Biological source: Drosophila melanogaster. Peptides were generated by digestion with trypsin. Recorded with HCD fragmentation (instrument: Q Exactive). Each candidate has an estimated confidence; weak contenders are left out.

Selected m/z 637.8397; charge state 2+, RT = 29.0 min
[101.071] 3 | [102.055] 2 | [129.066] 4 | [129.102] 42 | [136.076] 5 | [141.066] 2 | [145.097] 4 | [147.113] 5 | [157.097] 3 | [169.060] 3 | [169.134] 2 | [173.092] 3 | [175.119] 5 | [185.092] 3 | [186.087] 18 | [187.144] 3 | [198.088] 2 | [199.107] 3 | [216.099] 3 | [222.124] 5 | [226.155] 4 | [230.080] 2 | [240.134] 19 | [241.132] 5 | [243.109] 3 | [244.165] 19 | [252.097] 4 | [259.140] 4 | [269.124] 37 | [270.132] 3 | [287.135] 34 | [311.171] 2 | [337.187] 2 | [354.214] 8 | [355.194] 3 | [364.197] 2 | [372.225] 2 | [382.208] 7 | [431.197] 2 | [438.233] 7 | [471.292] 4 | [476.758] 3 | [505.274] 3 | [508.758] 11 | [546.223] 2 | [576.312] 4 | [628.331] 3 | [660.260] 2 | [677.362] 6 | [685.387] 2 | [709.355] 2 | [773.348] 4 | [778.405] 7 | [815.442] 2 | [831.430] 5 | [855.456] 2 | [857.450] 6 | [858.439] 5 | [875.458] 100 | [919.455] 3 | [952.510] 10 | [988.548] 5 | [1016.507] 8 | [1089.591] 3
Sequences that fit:
#1 ANTLPTTATQTR (confidence 99%)
Modifications: none; Formula: C52H91N17O20; Calculated mass: 1273.6626 Da; Error: +1.7 ppm; Explained intensity: 55%; Neutral mass: 1273.665 Da; Residues the ladder does not order: A1-N2, T9-T11
Ion assignments: 175.119 -> y(1)+; 505.274 -> y(4)+; 576.312 -> y(5)+; 677.362 -> y(6)+; 778.405 -> y(7)+; 875.458 -> y(8)+; 438.233 -> y(8)++; 988.548 -> y(9)+; 1089.591 -> y(10)+; 186.087 -> b(2)+; 287.135 -> b(3)+; 857.450 -> y(8)-H2O+; 858.439 -> y(8)-NH3+; 169.060 -> b(2)-NH3+; 269.124 -> b(3)-H2O+; 382.208 -> b(4)-H2O+; 259.140 -> a(3)+; 145.097 -> int TA-CO; 173.092 -> int TA; 198.088 -> int NT-H2O; 199.107 -> int PT; 216.099 -> int NT; 101.071 -> Q immonium